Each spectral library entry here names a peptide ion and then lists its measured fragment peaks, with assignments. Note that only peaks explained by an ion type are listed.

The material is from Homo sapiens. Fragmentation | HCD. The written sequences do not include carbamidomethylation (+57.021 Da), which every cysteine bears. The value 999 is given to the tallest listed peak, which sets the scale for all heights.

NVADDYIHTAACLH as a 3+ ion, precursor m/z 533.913
110.072 378 Imm-H
136.076 311 Imm-Y
156.077 590 y1
186.124 999 a2
214.118 201 b2
239.114 38 internal HT
251.151 46 y2-H2O
269.161 91 y2
302.096 156 internal ADD
394.124 37 internal DDY
396.185 82 y7-H2O++
429.195 50 y3
465.161 97 internal ADDY
500.227 69 y4
543.262 37 y9++
571.267 90 y5
600.778 53 y10++
654.306 66 y6-H2O
658.292 71 y11++
672.313 204 y6
684.798 44 y12-H2O++
693.809 199 y12++
809.372 246 y7
922.449 46 y8
Probability: 99%